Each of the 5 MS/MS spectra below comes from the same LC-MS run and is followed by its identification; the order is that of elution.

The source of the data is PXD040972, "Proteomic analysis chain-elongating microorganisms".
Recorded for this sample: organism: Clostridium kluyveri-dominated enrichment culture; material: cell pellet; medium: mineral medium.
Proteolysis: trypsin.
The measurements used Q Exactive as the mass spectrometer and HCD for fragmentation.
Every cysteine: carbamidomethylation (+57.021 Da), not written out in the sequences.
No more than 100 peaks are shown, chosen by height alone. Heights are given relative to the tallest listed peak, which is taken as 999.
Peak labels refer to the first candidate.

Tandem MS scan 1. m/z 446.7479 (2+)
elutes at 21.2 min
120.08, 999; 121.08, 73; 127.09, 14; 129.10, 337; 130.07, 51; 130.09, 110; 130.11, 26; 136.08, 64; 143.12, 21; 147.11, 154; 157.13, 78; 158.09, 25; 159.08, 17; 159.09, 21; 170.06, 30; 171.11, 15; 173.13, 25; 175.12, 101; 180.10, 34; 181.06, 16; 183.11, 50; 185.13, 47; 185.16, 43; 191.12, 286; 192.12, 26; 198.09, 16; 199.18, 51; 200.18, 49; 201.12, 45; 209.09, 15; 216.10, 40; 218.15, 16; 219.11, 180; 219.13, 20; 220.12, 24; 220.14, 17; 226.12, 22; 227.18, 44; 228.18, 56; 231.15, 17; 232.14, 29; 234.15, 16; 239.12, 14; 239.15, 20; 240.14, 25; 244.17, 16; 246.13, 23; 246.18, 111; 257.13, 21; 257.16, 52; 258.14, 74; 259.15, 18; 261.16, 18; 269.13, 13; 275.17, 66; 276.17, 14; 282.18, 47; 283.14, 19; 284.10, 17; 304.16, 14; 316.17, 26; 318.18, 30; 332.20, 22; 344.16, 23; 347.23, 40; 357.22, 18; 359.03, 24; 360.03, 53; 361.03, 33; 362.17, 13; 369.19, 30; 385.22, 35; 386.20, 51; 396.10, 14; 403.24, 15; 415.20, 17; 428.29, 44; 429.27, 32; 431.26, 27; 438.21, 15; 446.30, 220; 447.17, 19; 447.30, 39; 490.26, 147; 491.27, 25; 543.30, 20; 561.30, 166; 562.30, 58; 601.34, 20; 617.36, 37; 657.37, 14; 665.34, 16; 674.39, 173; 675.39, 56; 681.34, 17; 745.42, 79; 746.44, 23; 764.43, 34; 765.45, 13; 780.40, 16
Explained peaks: y1 at 147.11, y2 at 275.17, y5 at 561.30, y6 at 674.39, y7 at 745.42, b2 at 219.11, b3 at 332.20, b4 at 403.24, b5 at 490.26, y1-H2O at 129.10, y1-NH3 at 130.09, y2-H2O at 257.16, y2-NH3 at 258.14, y3-NH3 at 386.20, y5-H2O at 543.30, b4-H2O at 385.22, a2 at 191.12, internal-AL-CO at 157.13, internal-AS at 159.08, internal-AL at 185.13, internal-SQ-H2O at 198.09, internal-SQ at 216.10, internal-QQ at 257.13, internal-SQQ at 344.16, internal-ASQQ at 415.20, imm F at 120.08, imm F 13C at 121.08, y1-H2O 13C at 130.11, a2 13C at 192.12, b2 13C at 220.12, y2-NH3 13C at 259.15, y2 13C at 276.17, y5 13C at 562.30, y6 13C at 675.39
Best candidate: FALASQQK - secure

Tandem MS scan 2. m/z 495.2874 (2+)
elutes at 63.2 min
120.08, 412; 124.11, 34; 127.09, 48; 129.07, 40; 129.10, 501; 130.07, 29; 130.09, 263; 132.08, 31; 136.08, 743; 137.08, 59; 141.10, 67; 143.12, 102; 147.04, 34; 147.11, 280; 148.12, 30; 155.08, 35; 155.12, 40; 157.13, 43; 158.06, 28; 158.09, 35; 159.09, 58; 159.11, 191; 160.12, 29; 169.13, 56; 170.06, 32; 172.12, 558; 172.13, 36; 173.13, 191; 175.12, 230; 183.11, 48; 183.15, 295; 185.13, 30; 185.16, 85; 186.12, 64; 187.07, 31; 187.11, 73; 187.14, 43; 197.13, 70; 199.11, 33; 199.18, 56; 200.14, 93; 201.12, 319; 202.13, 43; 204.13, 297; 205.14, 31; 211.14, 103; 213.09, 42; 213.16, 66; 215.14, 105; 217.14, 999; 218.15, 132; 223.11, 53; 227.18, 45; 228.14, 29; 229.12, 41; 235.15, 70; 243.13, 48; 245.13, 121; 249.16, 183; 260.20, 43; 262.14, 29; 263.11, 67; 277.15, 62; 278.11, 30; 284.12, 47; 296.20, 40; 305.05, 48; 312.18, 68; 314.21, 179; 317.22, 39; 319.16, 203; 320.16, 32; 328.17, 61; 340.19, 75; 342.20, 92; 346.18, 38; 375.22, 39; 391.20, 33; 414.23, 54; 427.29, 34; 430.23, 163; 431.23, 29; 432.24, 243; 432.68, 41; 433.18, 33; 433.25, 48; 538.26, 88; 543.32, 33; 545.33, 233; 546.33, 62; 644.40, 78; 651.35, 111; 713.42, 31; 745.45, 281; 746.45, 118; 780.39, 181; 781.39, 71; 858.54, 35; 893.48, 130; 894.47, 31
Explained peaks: y1 at 147.11, y2 at 204.13, y3 at 319.16, y4 at 432.24, y5 at 545.33, y6 at 644.40, y7 at 745.45, y8 at 858.54, b2 at 245.13, b3 at 346.18, y1-H2O at 129.10, y1-NH3 at 130.09, y2-H2O at 186.12, y2-NH3 at 187.11, y4-H2O at 414.23, b3-H2O at 328.17, a2 at 217.14, internal-ITV-H2O at 296.20, internal-ITV at 314.21, internal-ILD at 342.20, internal-ITVI at 427.29, y1 13C at 148.12, y2 13C at 205.14, y3 13C at 320.16, y4 13C at 433.25, y5 13C at 546.33, y7 13C at 746.45
Best candidate: MITVILDGK - secure

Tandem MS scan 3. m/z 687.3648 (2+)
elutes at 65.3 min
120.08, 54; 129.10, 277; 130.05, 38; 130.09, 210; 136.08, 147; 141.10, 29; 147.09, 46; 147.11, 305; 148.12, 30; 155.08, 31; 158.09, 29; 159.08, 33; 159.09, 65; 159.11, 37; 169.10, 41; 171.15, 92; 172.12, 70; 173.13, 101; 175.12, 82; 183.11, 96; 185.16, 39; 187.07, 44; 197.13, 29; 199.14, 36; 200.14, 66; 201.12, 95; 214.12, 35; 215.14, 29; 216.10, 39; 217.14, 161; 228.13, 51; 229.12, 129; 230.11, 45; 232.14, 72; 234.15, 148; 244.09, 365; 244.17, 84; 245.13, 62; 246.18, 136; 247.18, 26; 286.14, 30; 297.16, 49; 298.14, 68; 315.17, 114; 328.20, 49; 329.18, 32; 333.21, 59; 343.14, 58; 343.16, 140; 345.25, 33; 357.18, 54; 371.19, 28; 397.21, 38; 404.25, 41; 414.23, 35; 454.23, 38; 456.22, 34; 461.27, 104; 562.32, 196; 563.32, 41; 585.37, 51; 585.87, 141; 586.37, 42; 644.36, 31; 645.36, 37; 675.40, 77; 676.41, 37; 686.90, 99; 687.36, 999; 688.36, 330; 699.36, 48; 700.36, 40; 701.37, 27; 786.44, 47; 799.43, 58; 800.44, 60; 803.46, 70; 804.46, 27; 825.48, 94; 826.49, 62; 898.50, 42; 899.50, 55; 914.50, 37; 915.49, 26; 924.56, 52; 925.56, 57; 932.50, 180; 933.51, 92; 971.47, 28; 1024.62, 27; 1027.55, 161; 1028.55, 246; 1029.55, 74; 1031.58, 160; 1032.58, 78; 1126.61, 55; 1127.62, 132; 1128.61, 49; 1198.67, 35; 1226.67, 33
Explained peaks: y1 at 147.11, y2 at 234.15, y3 at 333.21, y4 at 404.25, y5 at 461.27, y6 at 562.32, y7 at 675.40, y8 at 803.46, y9 at 932.50, y10 at 1031.58, b3 at 244.09, b4 at 343.16, y1-H2O at 129.10, y1-NH3 at 130.09, y8-NH3 at 786.44, y9-H2O at 914.50, a3 at 216.10, internal-GAV at 228.13, internal-TGA at 230.11, internal-GEV at 286.14, internal-TGAV at 329.18, internal-VEQ at 357.18, internal-EQI at 371.19, y1 13C at 148.12, y6 13C at 563.32, y7 13C at 676.41, y8 13C at 804.46, y9-H2O 13C at 915.49, y9 13C at 933.51, y10 13C at 1032.58
Best candidate: GGEVVEQITGAVSK - secure

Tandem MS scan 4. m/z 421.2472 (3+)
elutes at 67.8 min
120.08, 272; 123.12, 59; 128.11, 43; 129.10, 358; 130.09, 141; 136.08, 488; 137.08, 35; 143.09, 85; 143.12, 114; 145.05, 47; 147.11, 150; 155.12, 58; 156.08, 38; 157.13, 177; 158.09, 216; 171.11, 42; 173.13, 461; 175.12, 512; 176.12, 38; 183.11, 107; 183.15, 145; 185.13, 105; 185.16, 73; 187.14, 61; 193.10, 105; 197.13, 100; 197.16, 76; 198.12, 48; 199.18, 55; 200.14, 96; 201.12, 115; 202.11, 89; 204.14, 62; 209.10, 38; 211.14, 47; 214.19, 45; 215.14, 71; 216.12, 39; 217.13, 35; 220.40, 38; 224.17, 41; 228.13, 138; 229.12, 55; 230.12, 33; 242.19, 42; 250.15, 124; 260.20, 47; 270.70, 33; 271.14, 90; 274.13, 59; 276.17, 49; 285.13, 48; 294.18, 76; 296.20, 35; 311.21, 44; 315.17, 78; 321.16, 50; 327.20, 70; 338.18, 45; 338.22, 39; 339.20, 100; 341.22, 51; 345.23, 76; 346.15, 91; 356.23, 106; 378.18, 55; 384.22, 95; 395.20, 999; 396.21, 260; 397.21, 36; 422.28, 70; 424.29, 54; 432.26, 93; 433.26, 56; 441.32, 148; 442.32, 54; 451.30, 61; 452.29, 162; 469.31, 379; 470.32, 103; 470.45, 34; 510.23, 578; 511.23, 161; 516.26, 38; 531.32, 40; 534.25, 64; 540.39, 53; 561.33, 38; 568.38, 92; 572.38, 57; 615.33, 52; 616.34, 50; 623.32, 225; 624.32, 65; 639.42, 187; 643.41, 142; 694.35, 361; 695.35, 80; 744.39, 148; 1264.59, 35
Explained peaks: y1 at 175.12, y2 at 338.18, y3 at 395.20, y4 at 510.23, y5 at 623.32, y6 at 694.35, b2 at 242.19, b3 at 356.23, b4 at 469.31, b5 at 568.38, b6 at 639.42, y1-NH3 at 158.09, y2-NH3 at 321.16, y3-NH3 at 378.18, b2-H2O at 224.17, b3-H2O at 338.22, b3-NH3 at 339.20, b4-H2O at 451.30, b4-NH3 at 452.29, b6-H2O^2 at 311.21, a2 at 214.19, a4 at 441.32, a5 at 540.39, internal-VA-CO at 143.12, internal-AL-CO at 157.13, internal-VA at 171.11, internal-AL at 185.13, internal-LN-CO at 200.14, internal-LD-CO at 201.12, internal-LN at 228.13, internal-LD at 229.12, internal-NLV at 327.20, internal-LNL at 341.22, imm Y at 136.08, imm Y 13C at 137.08, y1 13C at 176.12, y3 13C at 396.21, y3 13C2 at 397.21, a4 13C at 442.32, b4 13C at 470.32, y4 13C at 511.23, y5 13C at 624.32, y6 13C at 695.35
Best candidate: KLNLVALDGYR - secure

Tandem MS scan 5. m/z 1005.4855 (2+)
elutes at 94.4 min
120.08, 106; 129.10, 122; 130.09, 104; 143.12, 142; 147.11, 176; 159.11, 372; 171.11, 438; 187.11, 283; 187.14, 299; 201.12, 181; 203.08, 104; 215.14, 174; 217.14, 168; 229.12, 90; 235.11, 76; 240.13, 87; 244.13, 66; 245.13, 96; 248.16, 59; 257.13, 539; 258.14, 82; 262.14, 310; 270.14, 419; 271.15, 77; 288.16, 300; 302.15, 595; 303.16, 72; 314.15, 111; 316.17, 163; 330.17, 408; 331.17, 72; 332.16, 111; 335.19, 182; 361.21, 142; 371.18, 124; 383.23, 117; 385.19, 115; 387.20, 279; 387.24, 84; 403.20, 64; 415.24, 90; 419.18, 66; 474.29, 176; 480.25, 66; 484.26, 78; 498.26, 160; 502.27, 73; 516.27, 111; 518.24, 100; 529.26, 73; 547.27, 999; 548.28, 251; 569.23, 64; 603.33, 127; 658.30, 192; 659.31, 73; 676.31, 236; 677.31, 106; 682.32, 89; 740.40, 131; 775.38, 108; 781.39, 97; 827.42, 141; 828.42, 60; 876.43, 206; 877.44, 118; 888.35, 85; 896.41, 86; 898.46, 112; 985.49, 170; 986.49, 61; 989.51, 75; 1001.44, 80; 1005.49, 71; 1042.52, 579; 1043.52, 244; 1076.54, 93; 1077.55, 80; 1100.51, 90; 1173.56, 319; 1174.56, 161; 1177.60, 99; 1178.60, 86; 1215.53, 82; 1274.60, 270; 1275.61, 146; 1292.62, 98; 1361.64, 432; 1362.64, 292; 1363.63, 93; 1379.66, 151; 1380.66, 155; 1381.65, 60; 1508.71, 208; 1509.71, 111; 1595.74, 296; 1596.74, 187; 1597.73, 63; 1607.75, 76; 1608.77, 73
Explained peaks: y1 at 147.11, y2 at 262.14, y3 at 361.21, y4 at 474.29, y5 at 603.33, y6 at 740.40, y7 at 827.42, y8 at 898.46, y9 at 985.49, y10 at 1042.52, y11 at 1173.56, y12 at 1274.60, y13 at 1361.64, y14 at 1508.71, y15 at 1595.74, b2 at 171.11, b3 at 302.15, b4 at 415.24, b5 at 502.27, y1-H2O at 129.10, y1-NH3 at 130.09, y2-H2O at 244.13, b5-H2O at 484.26, a2 at 143.12, a4 at 387.24, precursor^2 at 1005.49, internal-MLS-H2O at 314.15, internal-AML at 316.17, internal-MLS at 332.16, internal-AMLS at 403.20, imm F at 120.08, b3 13C at 303.16, y7 13C at 828.42, y9 13C at 986.49, y10 13C at 1043.52, y11 13C at 1174.56, y12 13C at 1275.61, y13 13C at 1362.64, y13 13C2 at 1363.63, y14 13C at 1509.71, y15 13C at 1596.74
Best candidate: VAMLSFSTMGSASHELVDK - secure